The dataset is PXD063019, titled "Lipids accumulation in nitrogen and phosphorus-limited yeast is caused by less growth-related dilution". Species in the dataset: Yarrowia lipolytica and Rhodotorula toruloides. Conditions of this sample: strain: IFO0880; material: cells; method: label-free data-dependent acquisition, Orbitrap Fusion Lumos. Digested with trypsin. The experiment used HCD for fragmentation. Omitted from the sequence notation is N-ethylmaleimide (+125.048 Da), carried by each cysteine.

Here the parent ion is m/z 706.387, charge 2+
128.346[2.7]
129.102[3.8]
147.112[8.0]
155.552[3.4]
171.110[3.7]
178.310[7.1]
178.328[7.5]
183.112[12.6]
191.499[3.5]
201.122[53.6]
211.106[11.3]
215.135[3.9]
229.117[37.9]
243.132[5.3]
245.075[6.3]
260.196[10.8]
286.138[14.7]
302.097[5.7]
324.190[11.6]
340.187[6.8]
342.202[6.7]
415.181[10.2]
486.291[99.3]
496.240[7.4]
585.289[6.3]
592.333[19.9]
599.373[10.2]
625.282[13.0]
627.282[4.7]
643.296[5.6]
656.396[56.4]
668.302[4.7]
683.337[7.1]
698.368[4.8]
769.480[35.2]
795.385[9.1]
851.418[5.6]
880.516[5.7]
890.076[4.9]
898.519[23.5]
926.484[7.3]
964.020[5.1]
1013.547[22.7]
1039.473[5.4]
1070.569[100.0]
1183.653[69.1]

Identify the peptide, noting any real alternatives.
EVLGDELGLPELK (99%)

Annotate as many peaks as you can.
mz,ion
147.112,y1
260.196,y2
486.291,y4
599.373,y5
656.396,y6
769.480,y7
898.519,y8
1013.547,y9
1070.569,y10
1183.653,y11
592.333,y11²⁺
229.117,b2
342.202,b3
643.296,b6
926.484,b9
129.102,y1-H2O
880.516,y8-H2O
211.106,b2-H2O
324.190,b3-H2O
496.240,b5-H2O
625.282,b6-H2O
795.385,b8-H2O
201.122,a2
243.132,internal-EL
245.075,internal-DE
286.138,internal-LGD
302.097,internal-GDE
340.187,internal-LPE
415.181,internal-LGDE

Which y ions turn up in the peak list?
y1, y2, y4, y5, y6, y7, y8, y9, y10 and y11.

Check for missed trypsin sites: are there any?
Missed cleavages: none.

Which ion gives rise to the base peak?
m/z 1070.569 represents y10, namely the last 10 residues (GDELGLPELK), charge 1+.